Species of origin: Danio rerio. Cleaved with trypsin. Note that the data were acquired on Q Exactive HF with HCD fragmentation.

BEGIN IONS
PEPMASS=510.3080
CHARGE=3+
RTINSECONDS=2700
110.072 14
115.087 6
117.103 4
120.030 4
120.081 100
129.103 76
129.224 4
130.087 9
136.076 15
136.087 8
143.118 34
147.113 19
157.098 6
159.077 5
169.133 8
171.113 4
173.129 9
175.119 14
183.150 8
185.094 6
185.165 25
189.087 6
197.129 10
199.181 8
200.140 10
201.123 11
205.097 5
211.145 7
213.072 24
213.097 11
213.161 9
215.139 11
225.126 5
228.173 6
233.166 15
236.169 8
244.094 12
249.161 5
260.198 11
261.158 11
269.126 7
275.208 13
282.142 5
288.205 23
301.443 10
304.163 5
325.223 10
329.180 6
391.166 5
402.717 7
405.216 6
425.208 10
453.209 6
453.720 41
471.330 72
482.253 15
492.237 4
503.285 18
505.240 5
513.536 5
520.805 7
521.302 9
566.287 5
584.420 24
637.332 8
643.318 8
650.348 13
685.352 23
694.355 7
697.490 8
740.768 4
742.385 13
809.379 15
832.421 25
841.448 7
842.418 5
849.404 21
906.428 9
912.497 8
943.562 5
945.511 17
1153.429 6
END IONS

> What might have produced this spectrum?
AKEIGADFLLPVKK
ID confidence: 99%

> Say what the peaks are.
120.08 -> F immonium | 129.10 -> y1-H2O | 471.33 -> y4 | 832.42 -> b8 | 584.42 -> y5 | 685.35 -> b7 | 147.11 -> y1 | 945.51 -> b9 | 275.21 -> y2 | 244.09 -> internal GAD | 325.22 -> internal PVK | 200.14 -> b2 | 130.09 -> y1-NH3 | 697.49 -> y6 | 236.17 -> y4 2+ | 329.18 -> b3

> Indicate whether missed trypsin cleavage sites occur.
2 in total, after K2 and K13.

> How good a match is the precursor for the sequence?
The m/z should be 510.3081 in theory, so the error is -0.2 ppm.